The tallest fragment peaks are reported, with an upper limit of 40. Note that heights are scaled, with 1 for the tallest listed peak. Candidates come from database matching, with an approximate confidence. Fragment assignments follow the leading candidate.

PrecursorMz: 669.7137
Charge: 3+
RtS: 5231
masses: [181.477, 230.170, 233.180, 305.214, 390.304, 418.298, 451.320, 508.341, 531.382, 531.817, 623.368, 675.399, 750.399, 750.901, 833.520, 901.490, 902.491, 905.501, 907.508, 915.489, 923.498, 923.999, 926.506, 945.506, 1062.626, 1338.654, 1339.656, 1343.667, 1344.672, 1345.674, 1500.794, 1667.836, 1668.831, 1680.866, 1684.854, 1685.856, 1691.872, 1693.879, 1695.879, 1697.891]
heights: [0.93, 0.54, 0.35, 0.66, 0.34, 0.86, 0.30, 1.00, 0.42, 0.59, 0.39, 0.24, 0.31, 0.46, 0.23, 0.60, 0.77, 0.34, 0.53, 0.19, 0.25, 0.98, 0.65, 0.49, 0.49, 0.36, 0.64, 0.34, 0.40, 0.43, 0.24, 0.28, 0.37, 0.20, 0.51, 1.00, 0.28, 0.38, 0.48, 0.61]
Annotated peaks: 305.214 [tag ion]; 390.304 [a1]; 418.298 [b1]; 451.320 [y1]; 508.341 [y2]; 531.382 [b2]; 531.817 [b6^2]; 623.368 [y3]; 750.399 [b10^2]; 750.901 [b10^2+i]; 833.520 [b4-NH3]; 945.506 [y6]; 1062.626 [b6]
Candidates, best first:
* [+304.2071]-ILYRPDGQHDGK[+304.2071] | 0.99
Mods: a TMTpro tag on the N-terminus and a TMTpro tag on K12; Theoretical neutral mass: 2006.1195 Da; Error: -0.1 ppm; Explained intensity: 34%; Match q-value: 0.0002; Protein: Contactin-1 (Cntn1, P12960); Location: 944-955; Taxon: Mus musculus; Residues whose order the peaks leave open: Y3-D6, G7-H9

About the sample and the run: The study's record names Homo sapiens and Mus musculus. Recorded for this sample: run type: fraction series; material: hippocampus; tmt channels: wild type and Crbn knockout mice (4 each); fraction: 10. Proteolytic enzyme: trypsin. Precursors were fragmented using HCD; instrument: Orbitrap Eclipse.